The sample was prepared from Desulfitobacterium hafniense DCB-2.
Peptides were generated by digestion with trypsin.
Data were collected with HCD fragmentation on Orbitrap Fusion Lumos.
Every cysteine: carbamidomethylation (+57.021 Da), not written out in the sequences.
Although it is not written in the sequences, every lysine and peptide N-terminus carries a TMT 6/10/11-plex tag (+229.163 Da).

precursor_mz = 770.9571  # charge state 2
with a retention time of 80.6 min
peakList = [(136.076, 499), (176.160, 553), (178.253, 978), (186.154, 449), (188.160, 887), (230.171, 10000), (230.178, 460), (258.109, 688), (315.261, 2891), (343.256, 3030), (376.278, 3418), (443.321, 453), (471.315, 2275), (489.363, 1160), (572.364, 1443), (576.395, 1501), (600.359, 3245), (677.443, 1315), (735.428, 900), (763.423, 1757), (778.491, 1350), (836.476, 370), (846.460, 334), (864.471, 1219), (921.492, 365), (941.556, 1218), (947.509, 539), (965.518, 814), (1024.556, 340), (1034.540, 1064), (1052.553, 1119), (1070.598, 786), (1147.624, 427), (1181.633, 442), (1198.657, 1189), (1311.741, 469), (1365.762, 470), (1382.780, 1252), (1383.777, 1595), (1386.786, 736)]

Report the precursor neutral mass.
With 1.00728 as the proton mass, (m/z − 1.00728) × 2 = 1539.900 Da.

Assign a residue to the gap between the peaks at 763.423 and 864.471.
The separation is 101.048, consistent with threonine (T) at residue mass 101.048.

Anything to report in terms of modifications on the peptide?
No, none to report.

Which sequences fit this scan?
{"IQEYTTSIK": 0.99}

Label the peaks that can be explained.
[(136.076, "immonium Y"), (230.171, "cleaved tag"), (258.109, "int. QE"), (315.261, "a1"), (343.256, "b1"), (376.278, "y1"), (443.321, "a2"), (471.315, "b2"), (489.363, "y2"), (572.364, "a3"), (576.395, "y3"), (600.359, "b3"), (677.443, "y4"), (735.428, "a4"), (763.423, "b4"), (778.491, "y5"), (836.476, "a5"), (846.460, "b5-H2O"), (864.471, "b5"), (941.556, "y6"), (947.509, "b6-H2O"), (965.518, "b6"), (1024.556, "a7"), (1034.540, "b7-H2O"), (1052.553, "b7"), (1070.598, "y7"), (1147.624, "b8-H2O"), (1181.633, "y8-NH3"), (1198.657, "y8")]

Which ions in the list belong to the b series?
b1, b2, b3, b4, b5, b6 and b7.